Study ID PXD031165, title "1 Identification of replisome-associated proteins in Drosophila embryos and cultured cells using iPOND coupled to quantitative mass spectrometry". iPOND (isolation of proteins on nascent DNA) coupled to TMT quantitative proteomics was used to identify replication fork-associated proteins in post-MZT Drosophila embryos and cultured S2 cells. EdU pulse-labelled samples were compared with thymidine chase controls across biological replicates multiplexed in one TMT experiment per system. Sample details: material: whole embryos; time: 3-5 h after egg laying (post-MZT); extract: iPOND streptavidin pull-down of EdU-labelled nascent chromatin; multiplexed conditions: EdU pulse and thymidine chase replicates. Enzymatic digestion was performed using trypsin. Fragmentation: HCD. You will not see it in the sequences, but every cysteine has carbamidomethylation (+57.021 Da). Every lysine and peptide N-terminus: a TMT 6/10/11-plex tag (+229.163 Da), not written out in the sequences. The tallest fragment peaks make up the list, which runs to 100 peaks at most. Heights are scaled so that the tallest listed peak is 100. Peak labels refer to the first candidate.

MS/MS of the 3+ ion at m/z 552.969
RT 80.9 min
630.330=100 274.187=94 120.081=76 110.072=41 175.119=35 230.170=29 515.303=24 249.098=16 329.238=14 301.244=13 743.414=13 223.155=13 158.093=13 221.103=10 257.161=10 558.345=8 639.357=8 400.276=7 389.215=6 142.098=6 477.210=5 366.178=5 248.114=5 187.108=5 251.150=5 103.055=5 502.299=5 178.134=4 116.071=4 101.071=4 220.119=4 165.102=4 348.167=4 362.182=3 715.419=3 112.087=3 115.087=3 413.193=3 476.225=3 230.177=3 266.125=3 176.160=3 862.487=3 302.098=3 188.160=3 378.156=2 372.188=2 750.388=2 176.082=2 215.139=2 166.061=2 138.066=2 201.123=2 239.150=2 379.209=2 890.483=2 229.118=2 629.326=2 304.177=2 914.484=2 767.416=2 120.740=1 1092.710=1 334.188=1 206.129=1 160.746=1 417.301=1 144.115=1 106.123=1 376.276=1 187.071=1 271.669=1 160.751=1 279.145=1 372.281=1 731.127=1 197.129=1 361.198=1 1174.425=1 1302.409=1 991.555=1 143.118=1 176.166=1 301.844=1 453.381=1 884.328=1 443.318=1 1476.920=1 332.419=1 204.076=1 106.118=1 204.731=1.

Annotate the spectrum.
  175.119 y1 +R
  274.187 y2 +V
  389.215 y3 +D
  502.299 y4 +I
  639.357 y5 +H
  767.416 y6 +Q
  914.484 y7 +F
  329.238 b1 +V
  400.276 b2 +A
  515.303 b3 +D
  630.330 b4 +D
  743.414 b5 +I
  890.483 b6 +F
  158.093 y1-NH3
  257.161 y2-NH3
  372.188 y3-NH3
  750.388 y6-NH3
  301.244 a1
  372.281 a2
  715.419 a5
  862.487 a6
  187.071 int. AD
  201.123 int. DI-CO
  223.155 int. HI-CO
  229.118 int. DI
  251.150 int. HI
  266.125 int. QH
  302.098 int. ADD
  366.178 int. HID
  379.209 int. QHI
  413.193 int. FQH
  101.071 Imm-Q
  110.072 Imm-H
  112.087 Imm-R-NH3
  120.081 Imm-F
  230.170 intact tag

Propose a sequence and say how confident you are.
VADDIFQHIDVR [confident]

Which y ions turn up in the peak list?
y1, y2, y3, y4, y5, y6 and y7.